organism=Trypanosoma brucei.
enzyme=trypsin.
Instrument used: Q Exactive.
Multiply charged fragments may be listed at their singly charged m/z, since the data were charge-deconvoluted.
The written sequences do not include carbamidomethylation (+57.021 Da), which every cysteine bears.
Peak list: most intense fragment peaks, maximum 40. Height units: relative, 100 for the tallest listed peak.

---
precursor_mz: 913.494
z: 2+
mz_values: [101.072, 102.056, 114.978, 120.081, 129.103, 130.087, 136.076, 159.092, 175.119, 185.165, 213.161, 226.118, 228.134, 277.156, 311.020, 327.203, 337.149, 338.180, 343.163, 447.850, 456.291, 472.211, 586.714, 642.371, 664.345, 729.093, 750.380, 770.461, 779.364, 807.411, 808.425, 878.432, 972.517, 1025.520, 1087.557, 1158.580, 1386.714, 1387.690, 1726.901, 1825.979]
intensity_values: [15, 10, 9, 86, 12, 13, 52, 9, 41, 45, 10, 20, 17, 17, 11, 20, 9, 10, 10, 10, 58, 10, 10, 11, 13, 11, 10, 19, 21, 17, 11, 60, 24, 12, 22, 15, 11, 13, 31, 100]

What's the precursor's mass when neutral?
1824.973 Da, found by subtracting 1.00728 from the m/z and multiplying the difference by 2.

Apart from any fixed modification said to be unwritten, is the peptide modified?
No reportable modification.

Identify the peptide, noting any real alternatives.
VLGGLDLADSDKWPIAR
Probability correct: 99%

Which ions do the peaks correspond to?
159.092 [Imm-W], 175.119 [y1+], 185.165 [a2+], 213.161 [b2+], 228.134 [int LGG], 327.203 [b4+], 343.163 [int GGLD], 456.291 [y4+], 642.371 [y5+], 770.461 [y6+], 807.411 [y15++], 972.517 [y8+], 1087.557 [y9+], 1158.580 [y10+], 1386.714 [y12+], 1726.901 [y16+], 1825.979 [p+]

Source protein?
Translation initiation factor, putative (Tb05.26K5.1010, Q57ZT3), residues 268 to 284.

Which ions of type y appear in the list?
y1, y4, y5, y6, y8, y9, y10, y12, y15 and y16.

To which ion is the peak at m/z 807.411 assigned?
m/z 807.411 represents y15++, namely the last 15 residues (GGLDLADSDKWPIAR), charge 2+.